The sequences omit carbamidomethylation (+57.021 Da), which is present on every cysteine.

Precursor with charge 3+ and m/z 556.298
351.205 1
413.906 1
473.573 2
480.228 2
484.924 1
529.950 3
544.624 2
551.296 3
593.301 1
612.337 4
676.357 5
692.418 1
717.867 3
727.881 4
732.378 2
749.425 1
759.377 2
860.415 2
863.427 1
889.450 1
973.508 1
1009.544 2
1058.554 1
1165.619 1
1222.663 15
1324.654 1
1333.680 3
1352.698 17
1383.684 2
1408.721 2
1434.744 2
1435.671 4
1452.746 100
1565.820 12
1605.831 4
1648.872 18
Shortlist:
  TLTEGRPYGVIEGFK: very strong
Modified residues: none; Elemental formula: C76H119N19O23; Explained intensity: 65%; Bond coverage: 8 of 14; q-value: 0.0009; Organism: Flavobacterium johnsoniae; Observed mass: 1665.872 Da; Peptide ends: one end was not made by the enzyme
Fragment matches:
351.205 1 y3
413.906 1 ?
473.573 2 ?
480.228 2 ?
484.924 1 y13^3
529.950 3 ?
544.624 2 ?
551.296 3 ?
593.301 1 ?
612.337 4 ?
676.357 5 y12^2
692.418 1 ?
717.867 3 y13-H2O^2
727.881 4 ?
732.378 2 ?
749.425 1 y7
759.377 2 ?
860.415 2 ?
863.427 1 ?
889.450 1 ?
973.508 1 ?
1009.544 2 y9
1058.554 1 ?
1165.619 1 y10
1222.663 15 y11
1324.654 1 ?
1333.680 3 y12-H2O
1352.698 17 ?
1383.684 2 ?
1408.721 2 ?
1434.744 2 y13-H2O
1435.671 4 ?
1452.746 100 y13
1565.820 12 y14
1605.831 4 ?
1648.872 18 ?

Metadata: Species: Flavobacterium johnsoniae. For digestion, trypsin was used. Recorded on timsTOF Pro.